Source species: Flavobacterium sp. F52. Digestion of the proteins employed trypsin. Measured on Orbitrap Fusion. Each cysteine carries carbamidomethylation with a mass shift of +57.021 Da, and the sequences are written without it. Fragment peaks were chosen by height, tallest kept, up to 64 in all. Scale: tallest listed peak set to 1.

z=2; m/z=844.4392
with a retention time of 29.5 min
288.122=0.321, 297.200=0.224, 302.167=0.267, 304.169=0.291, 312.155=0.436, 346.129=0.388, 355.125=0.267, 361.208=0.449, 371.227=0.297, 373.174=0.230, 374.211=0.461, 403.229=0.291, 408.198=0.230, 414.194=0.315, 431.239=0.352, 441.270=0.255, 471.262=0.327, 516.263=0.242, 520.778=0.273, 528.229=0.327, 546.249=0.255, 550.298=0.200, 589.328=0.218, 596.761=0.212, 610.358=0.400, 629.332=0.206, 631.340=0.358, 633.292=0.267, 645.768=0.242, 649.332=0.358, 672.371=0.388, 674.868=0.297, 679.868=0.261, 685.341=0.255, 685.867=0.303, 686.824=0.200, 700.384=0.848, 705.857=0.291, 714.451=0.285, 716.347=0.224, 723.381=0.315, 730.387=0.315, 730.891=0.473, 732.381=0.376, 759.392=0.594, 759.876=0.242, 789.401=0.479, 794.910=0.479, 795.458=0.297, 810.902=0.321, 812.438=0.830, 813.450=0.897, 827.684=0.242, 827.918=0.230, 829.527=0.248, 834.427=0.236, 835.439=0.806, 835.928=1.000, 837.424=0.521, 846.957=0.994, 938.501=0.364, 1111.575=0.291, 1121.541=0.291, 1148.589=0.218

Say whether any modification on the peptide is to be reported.
The answer is yes: oxidation on M3.

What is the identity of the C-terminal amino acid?
Lysine [K].

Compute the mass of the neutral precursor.
Neutral mass = 2 × (m/z − 1.00728) = 1686.864 Da.

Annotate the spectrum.
361.208: y3
700.384: y6
938.501: y8
629.332: y11++
685.867: y12++
759.392: y13++
794.910: y14++
431.239: b4
649.332: b6
631.340: b6-H2O
732.381: b7-H2O
835.439: p-H2O++
835.928: p-NH3++
408.198: M[Oxidation]LF internal

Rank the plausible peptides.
{"VAM[Oxidation]LFATTHPEIVDK": "99%"}

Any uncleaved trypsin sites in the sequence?
No site was missed.

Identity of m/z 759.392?
The ion y13++ accounts for m/z 759.392: the last 13 residues (MLFATTHPEIVDK), charge 2+.